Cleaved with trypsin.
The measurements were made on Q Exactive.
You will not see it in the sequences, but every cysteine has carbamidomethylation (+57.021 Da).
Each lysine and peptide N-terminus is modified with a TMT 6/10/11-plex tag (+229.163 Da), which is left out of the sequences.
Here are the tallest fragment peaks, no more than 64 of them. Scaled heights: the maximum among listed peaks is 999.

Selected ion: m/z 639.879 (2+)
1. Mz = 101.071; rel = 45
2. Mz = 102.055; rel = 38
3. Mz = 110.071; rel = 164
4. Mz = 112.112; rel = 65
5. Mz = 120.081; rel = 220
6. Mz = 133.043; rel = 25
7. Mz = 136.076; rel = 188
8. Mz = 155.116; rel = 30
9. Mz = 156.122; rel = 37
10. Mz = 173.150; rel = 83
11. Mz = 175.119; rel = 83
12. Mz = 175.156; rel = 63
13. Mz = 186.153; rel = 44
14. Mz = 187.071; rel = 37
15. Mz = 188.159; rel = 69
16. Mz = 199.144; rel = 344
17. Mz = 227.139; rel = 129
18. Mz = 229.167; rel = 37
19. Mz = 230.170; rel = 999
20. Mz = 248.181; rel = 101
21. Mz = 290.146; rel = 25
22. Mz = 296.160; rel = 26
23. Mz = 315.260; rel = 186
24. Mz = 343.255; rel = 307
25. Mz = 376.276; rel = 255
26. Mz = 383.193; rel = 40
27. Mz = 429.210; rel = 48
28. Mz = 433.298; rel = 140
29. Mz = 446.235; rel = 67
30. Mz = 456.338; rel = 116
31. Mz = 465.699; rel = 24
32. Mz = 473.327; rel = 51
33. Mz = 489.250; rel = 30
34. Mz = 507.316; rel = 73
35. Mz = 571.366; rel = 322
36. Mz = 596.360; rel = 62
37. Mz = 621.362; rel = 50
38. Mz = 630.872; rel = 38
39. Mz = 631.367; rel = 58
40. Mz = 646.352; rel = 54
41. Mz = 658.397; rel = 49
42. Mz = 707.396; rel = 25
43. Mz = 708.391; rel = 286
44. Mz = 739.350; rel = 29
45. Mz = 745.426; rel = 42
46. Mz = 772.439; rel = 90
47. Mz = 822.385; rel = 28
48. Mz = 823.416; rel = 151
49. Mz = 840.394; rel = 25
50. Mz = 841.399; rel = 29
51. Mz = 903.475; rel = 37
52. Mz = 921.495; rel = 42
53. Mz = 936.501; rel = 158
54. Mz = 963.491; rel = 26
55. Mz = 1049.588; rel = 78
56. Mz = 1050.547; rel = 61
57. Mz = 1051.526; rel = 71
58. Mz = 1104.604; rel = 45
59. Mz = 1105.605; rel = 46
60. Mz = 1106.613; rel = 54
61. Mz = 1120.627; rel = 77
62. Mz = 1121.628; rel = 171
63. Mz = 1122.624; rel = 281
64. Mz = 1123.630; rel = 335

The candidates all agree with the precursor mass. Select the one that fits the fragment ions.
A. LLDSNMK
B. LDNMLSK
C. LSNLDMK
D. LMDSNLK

Best fit: A
Ion types: b and y; matched: 12 for A, 4 for B, 6 for C and 4 for D.

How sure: 0.99
Labelled peaks: 376.28: y1, 507.32: y2, 621.36: y3, 708.39: y4, 823.42: y5, 936.50: y6, 343.26: b1, 456.34: b2, 571.37: b3, 658.40: b4, 772.44: b5, 903.48: b6, 315.26: a1, 630.87: precursor-H2O^2, 631.37: precursor-NH3^2, 230.17: intact tag